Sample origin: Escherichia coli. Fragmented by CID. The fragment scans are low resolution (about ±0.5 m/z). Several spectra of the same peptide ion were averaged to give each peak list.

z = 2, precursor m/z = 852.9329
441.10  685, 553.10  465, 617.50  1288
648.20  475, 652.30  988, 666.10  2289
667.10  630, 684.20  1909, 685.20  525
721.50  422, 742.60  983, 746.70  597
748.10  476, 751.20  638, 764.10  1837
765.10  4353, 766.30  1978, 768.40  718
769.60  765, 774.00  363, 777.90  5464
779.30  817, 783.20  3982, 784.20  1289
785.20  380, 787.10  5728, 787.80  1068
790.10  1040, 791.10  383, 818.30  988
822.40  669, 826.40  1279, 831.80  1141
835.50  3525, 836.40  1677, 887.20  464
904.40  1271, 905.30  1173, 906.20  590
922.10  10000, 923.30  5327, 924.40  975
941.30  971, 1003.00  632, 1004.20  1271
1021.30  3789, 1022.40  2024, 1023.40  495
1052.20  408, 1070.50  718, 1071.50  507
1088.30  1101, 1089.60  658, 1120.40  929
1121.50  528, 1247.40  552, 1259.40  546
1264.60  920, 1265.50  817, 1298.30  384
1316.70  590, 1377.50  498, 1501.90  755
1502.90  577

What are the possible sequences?
1. IITIGSVVGTM[Oxidation]GNGGQAN (prob. 99%)

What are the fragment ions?
- y8, 764.10
- y10, 922.10
- y11, 1021.30
- y12, 1120.40
- y14, 1264.60
- y15, 1377.50
- b4, 441.10
- b7, 684.20
- b8, 783.20
- b10, 941.30
- b11, 1088.30
- b13, 1259.40
- b14, 1316.70
- y11-NH3, 1004.20
- y14-NH3, 1247.40
- b7-H2O, 666.10
- b8-H2O, 765.10
- b9-H2O, 822.40
- b11-H2O, 1070.50
- b7-H2O 13C, 667.10
- b7 13C, 685.20
- b8 13C, 784.20
- y11 13C, 1022.40
- b11-H2O 13C, 1071.50
- y12 13C, 1121.50
- y14 13C, 1265.50

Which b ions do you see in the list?
b4, b7, b8, b10, b11, b13 and b14.

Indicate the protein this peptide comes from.
3-oxoacyl-[acyl-carrier-protein] reductase FabG (fabG, P0AEK2), residues 133 to 150.

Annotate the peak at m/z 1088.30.
The peak at m/z 1088.30 is assigned to b11, which represents the first 11 residues (IITIGSVVGTM), charge 1+.

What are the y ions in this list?
y8, y10, y11, y12, y14 and y15.